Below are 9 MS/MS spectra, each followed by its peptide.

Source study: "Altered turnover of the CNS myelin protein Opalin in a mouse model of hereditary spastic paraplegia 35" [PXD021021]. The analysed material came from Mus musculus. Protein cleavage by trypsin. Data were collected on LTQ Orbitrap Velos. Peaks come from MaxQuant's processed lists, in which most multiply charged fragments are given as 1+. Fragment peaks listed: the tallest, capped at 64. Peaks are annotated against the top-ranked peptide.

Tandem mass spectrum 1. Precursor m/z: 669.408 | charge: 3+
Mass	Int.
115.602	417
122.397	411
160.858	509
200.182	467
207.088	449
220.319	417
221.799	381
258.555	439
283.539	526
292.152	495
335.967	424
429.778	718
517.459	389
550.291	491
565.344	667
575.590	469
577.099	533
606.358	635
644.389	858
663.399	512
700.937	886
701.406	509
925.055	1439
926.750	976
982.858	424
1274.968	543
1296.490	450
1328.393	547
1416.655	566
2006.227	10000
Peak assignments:
mz,ion
2006.23,precursor
700.94,b10++
644.39,b9++
429.78,b4++
565.34,b7++
606.36,y3
663.40,precursor-H2O+++
Sequence: [TMT6plex]-VK[TMT6plex]GDGTISAITEK[TMT6plex], probability 90%
Source protein: Sodium- and chloride-dependent GABA transporter 3 (Slc6a11, P31650)

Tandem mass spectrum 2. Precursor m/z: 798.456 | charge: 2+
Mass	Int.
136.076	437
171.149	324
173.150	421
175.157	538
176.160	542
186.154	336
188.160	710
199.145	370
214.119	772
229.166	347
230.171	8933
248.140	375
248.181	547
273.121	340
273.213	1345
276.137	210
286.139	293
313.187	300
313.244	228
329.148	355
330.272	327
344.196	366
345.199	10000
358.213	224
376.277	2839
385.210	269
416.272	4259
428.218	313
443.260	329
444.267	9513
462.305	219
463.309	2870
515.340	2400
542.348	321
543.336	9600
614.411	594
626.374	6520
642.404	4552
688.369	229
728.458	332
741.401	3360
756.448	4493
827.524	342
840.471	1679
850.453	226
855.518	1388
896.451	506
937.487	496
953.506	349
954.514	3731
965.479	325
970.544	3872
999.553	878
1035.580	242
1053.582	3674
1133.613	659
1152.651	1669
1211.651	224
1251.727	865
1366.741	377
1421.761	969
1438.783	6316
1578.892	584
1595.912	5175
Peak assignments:
mz,ion
345.20,b1
543.34,b3
444.27,b2
230.17,cleaved tag
626.37,y3
1595.91,precursor
642.40,b4
756.45,b5
416.27,a2
970.54,b7
954.51,y6
1053.58,y7
741.40,y4
463.31,y2
376.28,y1
515.34,a3
840.47,y5
1152.65,y8
855.52,b6
1251.73,y9
214.12,internal VN
1133.61,b8
614.41,a4
937.49,y6-NH3
136.08,imm. Y
199.15,internal VV
329.15,internal NVD
827.52,a6
728.46,a5
171.15,internal VV-CO
428.22,internal VNVD
313.19,internal VVN
1035.58,y7-H2O
Sequence: [TMT6plex]-DVVVNVDYSK[TMT6plex], probability 99%
Source protein: Solute carrier family 12 member 2 (Slc12a2, P55012)

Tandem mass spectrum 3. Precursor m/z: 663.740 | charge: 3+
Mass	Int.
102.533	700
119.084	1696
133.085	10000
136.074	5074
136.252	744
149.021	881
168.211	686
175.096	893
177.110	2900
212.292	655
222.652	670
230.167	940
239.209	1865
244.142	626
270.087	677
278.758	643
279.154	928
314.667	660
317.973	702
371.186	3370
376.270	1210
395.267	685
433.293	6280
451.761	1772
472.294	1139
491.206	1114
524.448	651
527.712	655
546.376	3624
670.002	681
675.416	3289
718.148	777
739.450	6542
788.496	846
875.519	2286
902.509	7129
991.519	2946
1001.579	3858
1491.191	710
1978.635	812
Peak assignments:
mz,ion
902.51,b6
739.45,b5
433.29,y2
136.07,imm. Y
1001.58,b7
546.38,y3
675.42,y4
875.52,y6
376.27,y1
472.29,b2
230.17,cleaved tag
788.50,y5
Sequence: [TMT6plex]-EIPGIYVLSLEIGK[TMT6plex], probability 99%
Source protein: Palmitoyl-protein thioesterase 1 (Ppt1, O88531)

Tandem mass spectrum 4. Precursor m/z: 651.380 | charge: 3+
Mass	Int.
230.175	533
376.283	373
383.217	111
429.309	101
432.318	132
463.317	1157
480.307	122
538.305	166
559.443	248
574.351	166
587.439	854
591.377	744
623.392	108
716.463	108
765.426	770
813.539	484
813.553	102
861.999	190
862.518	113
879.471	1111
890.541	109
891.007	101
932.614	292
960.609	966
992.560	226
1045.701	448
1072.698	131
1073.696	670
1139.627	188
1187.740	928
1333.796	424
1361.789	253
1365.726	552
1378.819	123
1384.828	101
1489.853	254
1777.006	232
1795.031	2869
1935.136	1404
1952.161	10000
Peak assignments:
mz,ion
1952.16,precursor
463.32,y2
879.47,y5
960.61,b4
1187.74,b6
587.44,b1
765.43,y4
591.38,y3
1073.70,b5
1365.73,y9
230.18,cleaved tag
813.54,b3
1045.70,a5
1333.80,a7
376.28,y1
932.61,a4
1489.85,b8
1361.79,b7
559.44,a1
992.56,y6
1139.63,y7
574.35,y3-NH3
383.22,y4++
Sequence: [TMT6plex]-K[TMT6plex]PEFINC[Propionamide]QSK[TMT6plex], probability 99%
Source protein: Syntaxin-binding protein 6 (Stxbp6, Q8R3T5)

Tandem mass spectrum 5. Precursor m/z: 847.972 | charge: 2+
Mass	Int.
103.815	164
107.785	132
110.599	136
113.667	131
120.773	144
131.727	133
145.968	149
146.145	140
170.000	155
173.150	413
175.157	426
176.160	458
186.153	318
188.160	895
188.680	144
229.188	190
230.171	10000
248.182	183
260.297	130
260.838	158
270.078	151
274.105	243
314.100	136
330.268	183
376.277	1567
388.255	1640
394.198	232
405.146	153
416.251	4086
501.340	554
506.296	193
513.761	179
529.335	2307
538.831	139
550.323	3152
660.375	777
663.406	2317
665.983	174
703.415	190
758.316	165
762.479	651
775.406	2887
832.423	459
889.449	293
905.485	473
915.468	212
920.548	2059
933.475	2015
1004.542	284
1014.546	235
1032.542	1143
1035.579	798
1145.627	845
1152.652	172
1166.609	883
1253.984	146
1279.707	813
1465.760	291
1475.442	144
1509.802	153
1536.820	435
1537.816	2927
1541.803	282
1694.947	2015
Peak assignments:
mz,ion
230.17,cleaved tag
416.25,b1
550.32,y2
775.41,b4
663.41,y3
529.34,b2
920.55,y6
933.48,b6
1694.95,precursor
388.26,a1
376.28,y1
1032.54,b7
1166.61,y8
1145.63,b8
1279.71,y9
1035.58,y7
660.38,b3
762.48,y4
501.34,a2
832.42,b5
1004.54,a7
274.11,internal DGT
915.47,b6-H2O
405.15,internal MDGT
Sequence: [TMT6plex]-WLMDGTVLC[Propionamide]K[TMT6plex], probability 99%

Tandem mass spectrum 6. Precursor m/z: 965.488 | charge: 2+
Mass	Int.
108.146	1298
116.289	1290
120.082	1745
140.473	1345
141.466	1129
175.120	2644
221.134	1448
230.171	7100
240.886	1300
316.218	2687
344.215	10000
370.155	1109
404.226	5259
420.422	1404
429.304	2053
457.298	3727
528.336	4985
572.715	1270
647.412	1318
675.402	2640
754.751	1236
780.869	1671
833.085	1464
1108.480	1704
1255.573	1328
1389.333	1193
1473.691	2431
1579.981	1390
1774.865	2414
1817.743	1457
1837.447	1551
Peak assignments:
mz,ion
344.22,b1
230.17,cleaved tag
404.23,y4
528.34,b3
457.30,b2
316.22,a1
175.12,y1
675.40,b4
1473.69,y13
429.30,a2
120.08,imm. F
1255.57,y11
647.41,a4
Sequence: [TMT6plex]-NIAFFSTNC[Propionamide]VEGTAR, probability 90%
Source protein: Sodium/potassium-transporting ATPase subunit alpha-1 (Atp1a1, Q8VDN2)

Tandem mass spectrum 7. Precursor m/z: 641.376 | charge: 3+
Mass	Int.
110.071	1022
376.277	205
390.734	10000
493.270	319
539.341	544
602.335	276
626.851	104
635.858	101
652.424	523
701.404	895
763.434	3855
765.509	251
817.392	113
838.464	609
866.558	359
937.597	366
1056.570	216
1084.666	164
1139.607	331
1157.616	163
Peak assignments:
mz,ion
110.07,imm. H
701.40,b5
838.46,b6
539.34,y2
652.42,y3
937.60,y6
866.56,y5
1139.61,b9-H2O
493.27,b7++
602.34,b4
765.51,y4
1056.57,b8
376.28,y1
1084.67,y7
1157.62,b9
626.85,b10-H2O++
635.86,b10++
Sequence: [TMT6plex]-TAEAVHFATLLYK[TMT6plex], probability 99%
Source protein: Ankyrin-1 (Ank1, Q02357)

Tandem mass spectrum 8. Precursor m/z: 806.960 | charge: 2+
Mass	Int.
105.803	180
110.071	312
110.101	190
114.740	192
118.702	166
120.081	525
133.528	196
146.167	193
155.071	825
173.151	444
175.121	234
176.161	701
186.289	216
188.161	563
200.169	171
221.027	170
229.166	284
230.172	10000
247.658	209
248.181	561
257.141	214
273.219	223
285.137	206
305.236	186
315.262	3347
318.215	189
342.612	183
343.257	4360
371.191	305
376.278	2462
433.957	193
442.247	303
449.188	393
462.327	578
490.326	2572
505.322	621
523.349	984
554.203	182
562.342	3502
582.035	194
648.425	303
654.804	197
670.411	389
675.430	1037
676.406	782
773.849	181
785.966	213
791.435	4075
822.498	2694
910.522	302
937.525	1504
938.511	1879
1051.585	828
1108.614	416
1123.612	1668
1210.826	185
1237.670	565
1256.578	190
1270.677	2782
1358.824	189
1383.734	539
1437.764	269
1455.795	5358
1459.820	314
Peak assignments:
mz,ion
230.17,cleaved tag
343.26,b1
791.44,b4
562.34,y3
315.26,a1
1270.68,y8
822.50,y5
490.33,b2
376.28,y1
938.51,b5
1123.61,y7
937.53,y6
675.43,y4
1051.59,b6
676.41,b3
505.32,y2
462.33,a2
120.08,imm. F
1108.61,b7
449.19,internal FWD
Sequence: [TMT6plex]-IFWDFLGEK[TMT6plex], probability 99%
Source protein: Testis-expressed protein 2 (Tex2, Q6ZPJ0)

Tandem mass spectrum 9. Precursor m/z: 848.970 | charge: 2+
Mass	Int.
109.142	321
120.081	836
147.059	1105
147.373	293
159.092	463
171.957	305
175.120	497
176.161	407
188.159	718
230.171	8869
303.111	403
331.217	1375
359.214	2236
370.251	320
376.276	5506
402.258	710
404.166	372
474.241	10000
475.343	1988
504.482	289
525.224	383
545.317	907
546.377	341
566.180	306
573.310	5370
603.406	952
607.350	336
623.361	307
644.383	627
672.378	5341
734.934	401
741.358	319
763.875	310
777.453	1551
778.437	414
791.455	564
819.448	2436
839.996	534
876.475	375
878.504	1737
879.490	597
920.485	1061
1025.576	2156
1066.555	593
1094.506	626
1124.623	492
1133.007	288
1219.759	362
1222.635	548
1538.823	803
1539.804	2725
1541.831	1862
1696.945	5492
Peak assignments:
mz,ion
474.24,b2
230.17,cleaved tag
376.28,y1
1696.95,precursor
573.31,b3
672.38,b4
819.45,b5
359.21,b1
1025.58,y6
475.34,y2
878.50,y5
777.45,y4
331.22,a1
920.49,b6
603.41,y3
545.32,a3
120.08,imm. F
644.38,a4
791.46,a5
1124.62,y7
303.11,internal C[Propionamide]Q
Sequence: [TMT6plex]-EDVVFTC[Propionamide]QVK[TMT6plex], probability 99%